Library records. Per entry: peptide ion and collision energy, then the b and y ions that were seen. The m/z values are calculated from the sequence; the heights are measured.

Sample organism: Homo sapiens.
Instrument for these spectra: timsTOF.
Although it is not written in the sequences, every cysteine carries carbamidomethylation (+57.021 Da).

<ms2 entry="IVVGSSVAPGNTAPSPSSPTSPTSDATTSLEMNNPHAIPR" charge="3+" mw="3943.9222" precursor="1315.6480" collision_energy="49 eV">
<peak_list>
  <peak mass_to_charge="1616.762" abundance="65" ann="y32 2+"/>
  <peak mass_to_charge="1568.236" abundance="55" ann="y31 2+"/>
  <peak mass_to_charge="1432.180" abundance="36" ann="y28 2+"/>
  <peak mass_to_charge="1396.661" abundance="51" ann="y27 2+"/>
  <peak mass_to_charge="1337.706" abundance="33" ann="b15"/>
  <peak mass_to_charge="1178.573" abundance="55" ann="y10"/>
  <peak mass_to_charge="1169.061" abundance="36" ann="y22 2+"/>
  <peak mass_to_charge="1153.621" abundance="35" ann="b13"/>
  <peak mass_to_charge="1082.584" abundance="19" ann="b12"/>
  <peak mass_to_charge="1049.531" abundance="74" ann="y9"/>
  <peak mass_to_charge="810.472" abundance="36" ann="b9"/>
  <peak mass_to_charge="713.419" abundance="98" ann="b8"/>
  <peak mass_to_charge="690.405" abundance="96" ann="y6"/>
  <peak mass_to_charge="689.848" abundance="100" ann="y12 2+"/>
  <peak mass_to_charge="642.382" abundance="64" ann="b7"/>
  <peak mass_to_charge="543.314" abundance="74" ann="b6"/>
  <peak mass_to_charge="456.282" abundance="34" ann="b5"/>
  <peak mass_to_charge="312.228" abundance="56" ann="b3"/>
</peak_list>
</ms2>

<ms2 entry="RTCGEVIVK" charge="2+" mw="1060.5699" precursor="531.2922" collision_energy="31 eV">
<peak_list>
  <peak mass_to_charge="915.472" abundance="89" ann="b8"/>
  <peak mass_to_charge="816.403" abundance="100" ann="b7"/>
  <peak mass_to_charge="804.428" abundance="50" ann="y7"/>
  <peak mass_to_charge="703.319" abundance="97" ann="b6"/>
  <peak mass_to_charge="604.251" abundance="67" ann="b5"/>
  <peak mass_to_charge="359.265" abundance="31" ann="y3"/>
</peak_list>
</ms2>

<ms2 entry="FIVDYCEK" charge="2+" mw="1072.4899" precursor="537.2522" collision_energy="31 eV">
<peak_list>
  <peak mass_to_charge="926.429" abundance="15" ann="y7"/>
  <peak mass_to_charge="813.345" abundance="79" ann="y6"/>
  <peak mass_to_charge="714.276" abundance="100" ann="y5"/>
  <peak mass_to_charge="638.318" abundance="14" ann="b5"/>
  <peak mass_to_charge="599.249" abundance="56" ann="y4"/>
  <peak mass_to_charge="436.186" abundance="29" ann="y3"/>
  <peak mass_to_charge="261.160" abundance="7" ann="b2"/>
</peak_list>
</ms2>

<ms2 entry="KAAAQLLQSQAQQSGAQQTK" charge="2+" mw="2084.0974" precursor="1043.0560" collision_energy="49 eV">
<peak_list>
  <peak mass_to_charge="1502.756" abundance="23" ann="y14"/>
  <peak mass_to_charge="1261.613" abundance="28" ann="y12"/>
  <peak mass_to_charge="847.427" abundance="87" ann="y8"/>
  <peak mass_to_charge="824.499" abundance="54" ann="b8"/>
  <peak mass_to_charge="719.368" abundance="75" ann="y7"/>
  <peak mass_to_charge="696.440" abundance="86" ann="b7"/>
  <peak mass_to_charge="583.356" abundance="62" ann="b6"/>
  <peak mass_to_charge="470.272" abundance="26" ann="b5"/>
  <peak mass_to_charge="376.219" abundance="34" ann="y3"/>
  <peak mass_to_charge="342.214" abundance="67" ann="b4"/>
  <peak mass_to_charge="248.160" abundance="100" ann="y2"/>
</peak_list>
</ms2>

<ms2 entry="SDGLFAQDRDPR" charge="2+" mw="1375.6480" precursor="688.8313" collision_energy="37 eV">
<peak_list>
  <peak mass_to_charge="1105.491" abundance="33" ann="b10"/>
  <peak mass_to_charge="719.336" abundance="41" ann="b7"/>
  <peak mass_to_charge="520.240" abundance="83" ann="b5"/>
  <peak mass_to_charge="373.172" abundance="36" ann="b4"/>
  <peak mass_to_charge="272.172" abundance="74" ann="y2"/>
  <peak mass_to_charge="260.088" abundance="100" ann="b3"/>
</peak_list>
</ms2>

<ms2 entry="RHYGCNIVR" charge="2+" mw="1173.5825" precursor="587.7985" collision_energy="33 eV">
<peak_list>
  <peak mass_to_charge="1018.489" abundance="86" ann="y8"/>
  <peak mass_to_charge="901.410" abundance="48" ann="b7"/>
  <peak mass_to_charge="881.430" abundance="94" ann="y7"/>
  <peak mass_to_charge="788.326" abundance="63" ann="b6"/>
  <peak mass_to_charge="718.366" abundance="56" ann="y6"/>
  <peak mass_to_charge="674.283" abundance="100" ann="b5"/>
  <peak mass_to_charge="514.252" abundance="51" ann="b4"/>
  <peak mass_to_charge="457.231" abundance="64" ann="b3"/>
</peak_list>
</ms2>

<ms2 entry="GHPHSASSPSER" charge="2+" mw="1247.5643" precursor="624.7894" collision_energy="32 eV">
<peak_list>
  <peak mass_to_charge="1054.491" abundance="64" ann="y10"/>
  <peak mass_to_charge="957.438" abundance="46" ann="y9"/>
  <peak mass_to_charge="820.380" abundance="65" ann="y8"/>
  <peak mass_to_charge="733.348" abundance="52" ann="y7"/>
  <peak mass_to_charge="662.310" abundance="60" ann="y6"/>
  <peak mass_to_charge="575.278" abundance="100" ann="y5"/>
  <peak mass_to_charge="516.231" abundance="74" ann="b5"/>
  <peak mass_to_charge="488.246" abundance="73" ann="y4"/>
  <peak mass_to_charge="429.199" abundance="59" ann="b4"/>
</peak_list>
</ms2>

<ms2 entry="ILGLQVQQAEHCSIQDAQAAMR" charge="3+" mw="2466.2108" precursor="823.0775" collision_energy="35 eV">
<peak_list>
  <peak mass_to_charge="1177.571" abundance="46" ann="y21 2+"/>
  <peak mass_to_charge="1121.029" abundance="50" ann="y20 2+"/>
  <peak mass_to_charge="1092.518" abundance="42" ann="y19 2+"/>
  <peak mass_to_charge="1035.976" abundance="86" ann="y18 2+"/>
  <peak mass_to_charge="1003.499" abundance="24" ann="y9"/>
  <peak mass_to_charge="971.947" abundance="100" ann="y17 2+"/>
  <peak mass_to_charge="922.412" abundance="36" ann="y16 2+"/>
  <peak mass_to_charge="910.952" abundance="50" ann="b16 2+"/>
  <peak mass_to_charge="890.415" abundance="28" ann="y8"/>
  <peak mass_to_charge="858.383" abundance="36" ann="y15 2+"/>
  <peak mass_to_charge="762.356" abundance="45" ann="y7"/>
  <peak mass_to_charge="758.835" abundance="62" ann="y13 2+"/>
  <peak mass_to_charge="732.867" abundance="46" ann="b13 2+"/>
  <peak mass_to_charge="694.314" abundance="71" ann="y12 2+"/>
  <peak mass_to_charge="647.329" abundance="35" ann="y6"/>
  <peak mass_to_charge="624.408" abundance="57" ann="b6"/>
  <peak mass_to_charge="576.292" abundance="39" ann="y5"/>
  <peak mass_to_charge="525.340" abundance="40" ann="b5"/>
  <peak mass_to_charge="448.234" abundance="35" ann="y4"/>
  <peak mass_to_charge="397.281" abundance="19" ann="b4"/>
  <peak mass_to_charge="377.197" abundance="40" ann="y3"/>
</peak_list>
</ms2>

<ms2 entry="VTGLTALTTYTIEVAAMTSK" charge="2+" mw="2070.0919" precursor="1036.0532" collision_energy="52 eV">
<peak_list>
  <peak mass_to_charge="1528.793" abundance="56" ann="y14"/>
  <peak mass_to_charge="1415.709" abundance="88" ann="y13"/>
  <peak mass_to_charge="1314.661" abundance="45" ann="y12"/>
  <peak mass_to_charge="1050.550" abundance="53" ann="y10"/>
  <peak mass_to_charge="949.502" abundance="70" ann="y9"/>
  <peak mass_to_charge="836.418" abundance="84" ann="y8"/>
  <peak mass_to_charge="707.376" abundance="27" ann="y7"/>
  <peak mass_to_charge="656.398" abundance="66" ann="b7"/>
  <peak mass_to_charge="608.307" abundance="76" ann="y6"/>
  <peak mass_to_charge="543.314" abundance="90" ann="b6"/>
  <peak mass_to_charge="472.277" abundance="100" ann="b5"/>
</peak_list>
</ms2>

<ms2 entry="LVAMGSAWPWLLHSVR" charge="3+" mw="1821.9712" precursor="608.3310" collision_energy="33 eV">
<peak_list>
  <peak mass_to_charge="1193.658" abundance="63" ann="y9"/>
  <peak mass_to_charge="1007.578" abundance="100" ann="y8"/>
  <peak mass_to_charge="913.460" abundance="10" ann="b9"/>
  <peak mass_to_charge="910.526" abundance="77" ann="y7"/>
  <peak mass_to_charge="770.398" abundance="74" ann="y13 2+"/>
  <peak mass_to_charge="724.446" abundance="76" ann="y6"/>
  <peak mass_to_charge="611.362" abundance="72" ann="y5"/>
  <peak mass_to_charge="597.333" abundance="74" ann="y9 2+"/>
  <peak mass_to_charge="504.293" abundance="97" ann="y8 2+"/>
  <peak mass_to_charge="361.219" abundance="60" ann="y3"/>
</peak_list>
</ms2>

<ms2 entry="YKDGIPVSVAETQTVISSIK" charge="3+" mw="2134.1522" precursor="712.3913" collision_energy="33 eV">
<peak_list>
  <peak mass_to_charge="1388.706" abundance="13" ann="b13"/>
  <peak mass_to_charge="1176.647" abundance="38" ann="y11"/>
  <peak mass_to_charge="1159.599" abundance="50" ann="b11"/>
  <peak mass_to_charge="1105.610" abundance="31" ann="y10"/>
  <peak mass_to_charge="1030.557" abundance="26" ann="b10"/>
  <peak mass_to_charge="976.567" abundance="25" ann="y9"/>
  <peak mass_to_charge="959.520" abundance="27" ann="b9"/>
  <peak mass_to_charge="875.520" abundance="5" ann="y8"/>
  <peak mass_to_charge="860.451" abundance="27" ann="b8"/>
  <peak mass_to_charge="779.938" abundance="49" ann="y15 2+"/>
  <peak mass_to_charge="773.419" abundance="46" ann="b7"/>
  <peak mass_to_charge="747.461" abundance="50" ann="y7"/>
  <peak mass_to_charge="745.380" abundance="52" ann="b14 2+"/>
  <peak mass_to_charge="694.856" abundance="31" ann="b13 2+"/>
  <peak mass_to_charge="674.351" abundance="29" ann="b6"/>
  <peak mass_to_charge="646.413" abundance="24" ann="y6"/>
  <peak mass_to_charge="630.827" abundance="37" ann="b12 2+"/>
  <peak mass_to_charge="580.303" abundance="27" ann="b11 2+"/>
  <peak mass_to_charge="577.298" abundance="39" ann="b5"/>
  <peak mass_to_charge="547.345" abundance="56" ann="y5"/>
  <peak mass_to_charge="434.261" abundance="67" ann="y4"/>
  <peak mass_to_charge="387.213" abundance="100" ann="b7 2+"/>
  <peak mass_to_charge="292.166" abundance="47" ann="b2"/>
</peak_list>
</ms2>

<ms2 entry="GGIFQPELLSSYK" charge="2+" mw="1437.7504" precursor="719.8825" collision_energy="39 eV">
<peak_list>
  <peak mass_to_charge="1211.631" abundance="37" ann="y10"/>
  <peak mass_to_charge="1064.562" abundance="27" ann="y9"/>
  <peak mass_to_charge="936.504" abundance="100" ann="y8"/>
  <peak mass_to_charge="839.451" abundance="25" ann="y7"/>
  <peak mass_to_charge="710.408" abundance="27" ann="y6"/>
  <peak mass_to_charge="597.324" abundance="40" ann="y5"/>
  <peak mass_to_charge="503.261" abundance="34" ann="b5"/>
  <peak mass_to_charge="484.240" abundance="87" ann="y4"/>
  <peak mass_to_charge="397.208" abundance="35" ann="y3"/>
  <peak mass_to_charge="375.203" abundance="27" ann="b4"/>
</peak_list>
</ms2>

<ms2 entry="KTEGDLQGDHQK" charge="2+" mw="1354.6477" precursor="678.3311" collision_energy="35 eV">
<peak_list>
  <peak mass_to_charge="1227.560" abundance="96" ann="y11"/>
  <peak mass_to_charge="1209.549" abundance="32" ann="b11"/>
  <peak mass_to_charge="1126.512" abundance="70" ann="y10"/>
  <peak mass_to_charge="997.470" abundance="51" ann="y9"/>
  <peak mass_to_charge="944.432" abundance="41" ann="b9"/>
  <peak mass_to_charge="825.421" abundance="13" ann="y7"/>
  <peak mass_to_charge="531.241" abundance="49" ann="b5"/>
  <peak mass_to_charge="527.257" abundance="84" ann="y4"/>
  <peak mass_to_charge="412.230" abundance="100" ann="y3"/>
  <peak mass_to_charge="230.150" abundance="42" ann="b2"/>
</peak_list>
</ms2>